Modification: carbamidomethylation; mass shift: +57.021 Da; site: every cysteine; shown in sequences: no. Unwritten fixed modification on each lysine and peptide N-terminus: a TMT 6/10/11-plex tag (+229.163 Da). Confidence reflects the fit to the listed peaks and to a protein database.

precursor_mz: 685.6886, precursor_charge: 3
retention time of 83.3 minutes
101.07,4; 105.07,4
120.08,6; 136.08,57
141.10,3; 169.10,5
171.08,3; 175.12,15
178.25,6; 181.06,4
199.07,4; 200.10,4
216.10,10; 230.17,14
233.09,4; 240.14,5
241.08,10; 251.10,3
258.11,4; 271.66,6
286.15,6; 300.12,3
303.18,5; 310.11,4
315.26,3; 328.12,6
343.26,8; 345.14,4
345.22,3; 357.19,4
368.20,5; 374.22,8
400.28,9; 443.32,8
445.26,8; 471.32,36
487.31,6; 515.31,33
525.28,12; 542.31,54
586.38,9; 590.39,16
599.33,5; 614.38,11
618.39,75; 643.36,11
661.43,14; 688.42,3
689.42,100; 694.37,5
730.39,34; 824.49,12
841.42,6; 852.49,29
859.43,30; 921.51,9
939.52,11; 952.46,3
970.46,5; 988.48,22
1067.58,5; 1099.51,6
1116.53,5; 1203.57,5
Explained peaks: 101.07: immonium Q, 120.08: immonium F, 136.08: immonium Y, 141.10: int. PA-CO, 169.10: int. PA, 175.12: y1, 200.10: int. AQ, 216.10: int. SQ, 230.17: cleaved tag, 233.09: int. YS-H2O, 240.14: int. PAA, 251.10: int. YS, 258.11: int. QE, 271.66: y5++, 286.15: y2-NH3, 303.18: y2, 315.26: a1, 343.26: b1, 345.14: int. SQE, 357.19: y3-NH3, 368.20: int. PAAQ, 374.22: y3, 400.28: b2, 443.32: a3, 445.26: y4, 471.32: b3, 525.28: y5-NH3, 542.31: y5, 590.39: a4, 618.39: b4, 643.36: y6, 661.43: a5, 689.42: b5, 730.39: y7, 824.49: a6, 841.42: y8-H2O, 852.49: b6, 859.43: y8, 921.51: b7-H2O, 939.52: b7, 970.46: y9-H2O, 988.48: y9, 1067.58: b8, 1099.51: y10-NH3, 1116.53: y10, 1203.57: y11
Putative peptide: LGAFAYSQEESTPAAQR (0.99)
Elemental formula: C87[13C]4H140N23[15N]O30
Theoretical neutral mass: 2054.0272 Da
Precursor mass error: +8.2 ppm
Backbone bonds with an ion: 16 of 16
Source protein: Ribosomal protein uS12 methylthiotransferase RimO (rimO, Q24W37)
Taxon: Desulfitobacterium hafniense

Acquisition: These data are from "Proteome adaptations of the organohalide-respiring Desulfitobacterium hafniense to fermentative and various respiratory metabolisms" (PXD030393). Source organism: Desulfitobacterium hafniense DCB-2. Protein cleavage by trypsin. Instrument: Orbitrap Fusion Lumos (fragmentation by HCD).